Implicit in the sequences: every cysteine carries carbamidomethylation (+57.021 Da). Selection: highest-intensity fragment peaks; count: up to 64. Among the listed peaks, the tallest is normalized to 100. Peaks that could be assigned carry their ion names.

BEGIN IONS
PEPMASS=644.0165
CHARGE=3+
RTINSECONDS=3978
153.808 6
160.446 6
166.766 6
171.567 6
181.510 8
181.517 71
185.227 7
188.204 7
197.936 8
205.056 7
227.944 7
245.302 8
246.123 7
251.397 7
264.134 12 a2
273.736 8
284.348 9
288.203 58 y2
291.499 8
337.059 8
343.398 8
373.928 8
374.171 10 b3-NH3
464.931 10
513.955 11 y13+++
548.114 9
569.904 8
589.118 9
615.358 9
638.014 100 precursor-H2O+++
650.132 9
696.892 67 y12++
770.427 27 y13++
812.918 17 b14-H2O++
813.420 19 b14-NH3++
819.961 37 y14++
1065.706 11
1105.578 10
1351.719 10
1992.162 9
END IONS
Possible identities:
1) QYVFPGIPCRLPVDLR | strong
Mods: only the fixed ones
Chemical formula: C89H140N24O22S
Theoretical neutral mass: 1929.0295 Da
Error: -0.9 ppm
Bonds covered: 4 of 15
Protein match: Inositol-pentakisphosphate 2-kinase (CHLRE_04g229000v5, A0A2K3DUX1)
Protein positions: 79-94
Species: Chlamydomonas reinhardtii
Residues whose order the peaks leave open: Q1-Y2, P5-D14, L15-R16

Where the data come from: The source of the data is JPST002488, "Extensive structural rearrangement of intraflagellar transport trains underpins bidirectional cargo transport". Source organism: Chlamydomonas reinhardtii. Recorded for this sample: strain: CC-4422 (dhc1b-3, mt+); genotype: dhc1b-3 temperature-sensitive dynein-2 heavy chain mutant; material: cilia; treatment: 34 °C for 10 hours, in situ DSSO cross-linking; medium: Tris-acetate-phosphate (TAP); extract: DSSO cross-linked peptides, size exclusion chromatography fraction; fraction: SEC C4. Proteins were cut into peptides with trypsin. MS instrument: Orbitrap Eclipse.